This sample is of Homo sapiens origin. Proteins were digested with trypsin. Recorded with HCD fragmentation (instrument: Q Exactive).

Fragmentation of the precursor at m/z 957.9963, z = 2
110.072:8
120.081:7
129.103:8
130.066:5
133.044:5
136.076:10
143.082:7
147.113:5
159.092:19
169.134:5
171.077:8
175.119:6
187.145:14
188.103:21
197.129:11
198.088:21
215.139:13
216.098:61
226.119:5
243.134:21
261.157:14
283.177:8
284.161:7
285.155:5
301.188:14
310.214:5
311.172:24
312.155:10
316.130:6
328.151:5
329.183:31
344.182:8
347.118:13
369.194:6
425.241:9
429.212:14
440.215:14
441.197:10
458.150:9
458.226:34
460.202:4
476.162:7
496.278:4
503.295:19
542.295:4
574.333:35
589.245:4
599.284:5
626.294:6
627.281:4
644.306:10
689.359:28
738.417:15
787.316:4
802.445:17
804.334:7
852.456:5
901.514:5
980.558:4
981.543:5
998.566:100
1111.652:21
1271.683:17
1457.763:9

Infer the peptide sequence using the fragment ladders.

The precursor's neutral mass is 1913.978 Da, given m/z 957.9963 and charge 2+.

y series (read from the C-terminus; start 19.018, water plus a proton):
y1 147.113: +128.095 = K
y2 261.157: +114.044 = N
y? 503.295: +242.138 = tentatively E + L/I, or K + N, order unknown
y? 574.333: +71.038 = A
y? 689.359: +115.026 = D
y? 802.445: +113.086 = L/I
y? 901.514: +99.069 = V
y? 998.566: +97.052 = P
y? 1111.652: +113.086 = L/I
y? 1271.683: +160.031 = C(+57.02)
y? 1457.763: +186.080 = W
Last y ion to MH+: 457.22 = an unassigned stretch

b series, reading in from the N-terminus, initial value a proton (1.007):
b2 216.098: +215.091 = tentatively N + T, or Q + S, order unknown
b3 329.183: +113.085 = L/I
b4 458.226: +129.043 = E
b5 644.306: +186.080 = W
b6 804.334: +160.028 = C(+57.02)

The steps fix [215.091 Da]LEWC[+57.0215]LPVLDA[242.138 Da]NK, where a mass stands for residues that they leave open. L is written for L/I.

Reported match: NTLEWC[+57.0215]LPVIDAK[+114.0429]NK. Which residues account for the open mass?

- NT: calculated 215.091, observed 215.091
- K[+114.0429]: calculated 242.138, observed 242.138
Peptide mass: 1913.967 Da (calculated).

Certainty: secure
Peak assignments: y1 147.113, y2 261.157, y3 503.295, y4 574.333, y5 689.359, y6 802.445, y7 901.514, y8 998.566, y9 1111.652, y10 1271.683, y11 1457.763, b2 216.098, b3 329.183, b4 458.226, b5 644.306, b6 804.334, y1-H2O 129.103, y8-H2O 980.558, y8-NH3 981.543, b2-H2O 198.088, b3-H2O 311.172, b3-NH3 312.155, b4-H2O 440.215, b4-NH3 441.197, b5-H2O 626.294, b5-NH3 627.281, b6-NH3 787.316, a2 188.103, a3 301.188, internal PV-CO 169.134, internal TL-CO 187.145, internal PV 197.129, internal TL 215.139, internal LE 243.134, internal LPV 310.214, internal EW 316.130, internal TLE 344.182, internal WC[+57.0215] 347.118, internal PVID 425.241, internal LEW 429.212, internal EWC[+57.0215]-H2O 458.150, internal WC[+57.0215]L 460.202, internal EWC[+57.0215] 476.162, internal PVIDA 496.278, internal IDAK[+114.0429] 542.295, internal LEWC[+57.0215] 589.245, internal PVIDAK[+114.0429] 738.417, immonium C(cam) 133.044, immonium W 159.092